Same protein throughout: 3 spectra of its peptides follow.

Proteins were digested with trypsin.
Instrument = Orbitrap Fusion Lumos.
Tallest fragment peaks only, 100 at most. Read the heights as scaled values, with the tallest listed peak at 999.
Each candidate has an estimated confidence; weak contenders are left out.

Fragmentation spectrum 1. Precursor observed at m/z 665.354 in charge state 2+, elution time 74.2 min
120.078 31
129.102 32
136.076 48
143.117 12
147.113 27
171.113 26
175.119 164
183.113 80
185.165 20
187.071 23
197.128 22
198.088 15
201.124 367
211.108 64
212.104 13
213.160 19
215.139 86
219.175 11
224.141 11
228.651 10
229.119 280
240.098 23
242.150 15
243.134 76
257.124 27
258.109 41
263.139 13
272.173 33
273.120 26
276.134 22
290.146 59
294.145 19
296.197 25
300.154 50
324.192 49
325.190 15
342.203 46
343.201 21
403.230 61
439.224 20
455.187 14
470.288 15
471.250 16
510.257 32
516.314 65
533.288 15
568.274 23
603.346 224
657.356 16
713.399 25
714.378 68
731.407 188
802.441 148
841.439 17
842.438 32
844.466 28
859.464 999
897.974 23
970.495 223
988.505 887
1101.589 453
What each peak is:
175.119	y1+
290.146	y2+
403.230	y3+
516.314	y4+
603.346	y5+
731.407	y6+
802.441	y7+
859.464	y8+
988.505	y9+
1101.589	y10+
229.119	b2+
342.203	b3+
273.120	y2-NH3+
713.399	y6-H2O+
714.378	y6-NH3+
842.438	y8-NH3+
970.495	y9-H2O+
211.108	b2-H2O+
324.192	b3-H2O+
510.257	b5-H2O+
201.124	a2+
185.165	internal VI-CO
187.071	internal EG
213.160	internal VI
215.139	internal IE-CO
240.098	internal EGA-H2O
243.134	internal IE
257.124	internal GAQ
258.109	internal EGA
300.154	internal IEG
Matches:
- EVIEGAQSLLDR (confidence 0.99)

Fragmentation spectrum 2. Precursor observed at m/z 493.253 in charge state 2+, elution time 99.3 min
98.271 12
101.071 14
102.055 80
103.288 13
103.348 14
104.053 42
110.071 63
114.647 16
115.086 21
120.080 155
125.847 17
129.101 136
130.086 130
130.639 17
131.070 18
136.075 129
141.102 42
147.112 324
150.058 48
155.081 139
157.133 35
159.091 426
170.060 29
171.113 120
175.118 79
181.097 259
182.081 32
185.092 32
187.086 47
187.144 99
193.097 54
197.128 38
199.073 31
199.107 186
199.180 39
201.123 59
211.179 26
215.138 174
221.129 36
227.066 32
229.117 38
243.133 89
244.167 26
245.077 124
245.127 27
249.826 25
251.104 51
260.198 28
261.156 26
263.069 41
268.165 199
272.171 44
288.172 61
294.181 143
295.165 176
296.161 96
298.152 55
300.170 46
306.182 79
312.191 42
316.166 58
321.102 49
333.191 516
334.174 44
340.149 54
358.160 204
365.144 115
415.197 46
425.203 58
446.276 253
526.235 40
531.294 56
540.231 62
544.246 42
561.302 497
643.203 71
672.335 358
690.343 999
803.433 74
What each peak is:
147.112	y1+
333.191	y2+
446.276	y3+
561.302	y4+
690.343	y5+
803.433	y6+
296.161	b3+
425.203	b4+
540.231	b5+
129.101	y1-H2O+
130.086	y1-NH3+
316.166	y2-NH3+
672.335	y5-H2O+
155.081	a2+
268.165	a3+
201.123	internal DL-CO
215.138	internal IE-CO
227.066	internal ED-H2O
229.117	internal DL
243.133	internal IE
245.077	internal ED
300.170	internal LW
340.149	internal IED-H2O
358.160	internal IED
415.197	internal DLW
101.071	immonium Q
102.055	immonium E
159.091	immonium W
Matches:
- [Gln->pyro-Glu]-QAIEDLWK (confidence 0.99)

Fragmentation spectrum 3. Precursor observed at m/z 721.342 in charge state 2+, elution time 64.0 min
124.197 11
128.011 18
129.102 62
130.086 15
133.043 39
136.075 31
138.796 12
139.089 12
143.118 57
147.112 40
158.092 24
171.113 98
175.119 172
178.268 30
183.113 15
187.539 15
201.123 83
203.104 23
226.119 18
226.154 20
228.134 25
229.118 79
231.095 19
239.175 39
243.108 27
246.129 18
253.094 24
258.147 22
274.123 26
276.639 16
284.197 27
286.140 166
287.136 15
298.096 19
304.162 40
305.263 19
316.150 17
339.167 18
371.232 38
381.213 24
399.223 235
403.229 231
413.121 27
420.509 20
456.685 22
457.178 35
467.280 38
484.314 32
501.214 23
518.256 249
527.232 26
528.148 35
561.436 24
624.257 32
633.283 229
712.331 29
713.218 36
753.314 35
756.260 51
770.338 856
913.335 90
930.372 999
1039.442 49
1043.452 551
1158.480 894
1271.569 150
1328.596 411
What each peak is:
175.119	y1+
304.162	y2+
403.229	y3+
518.256	y4+
633.283	y5+
770.338	y6+
930.372	y7+
1043.452	y8+
1158.480	y9+
1271.569	y10+
1328.596	y11+
171.113	b2+
284.197	b3+
399.223	b4+
1039.442	b9+
158.092	y1-NH3+
287.136	y2-NH3+
753.314	y6-NH3+
913.335	y7-NH3+
456.685	y7-H2O++
457.178	y7-NH3++
381.213	b4-H2O+
143.118	a2+
712.331	prec-H2O++
201.123	internal ID-CO
229.118	internal ID
246.129	internal LC[Carbamidomethyl]-CO
253.094	internal HD
274.123	internal LC[Carbamidomethyl]
286.140	internal GID
298.096	internal C[Carbamidomethyl]H
413.121	internal C[Carbamidomethyl]HD
528.148	internal C[Carbamidomethyl]HDD
133.043	immonium C(cam)
Matches:
- LGIDLC[Carbamidomethyl]HDDVER (confidence 0.99)

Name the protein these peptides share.
Tektin (g.24846, A0A1B6GLH9, Cuerna arida).

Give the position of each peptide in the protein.
LGIDLCHDDVER (132-143), EVIEGAQSLLDR (150-161), QAIEDLWK (257-264).

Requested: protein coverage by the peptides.
The peptides cover 32 of the 411 residues, i.e. 8%.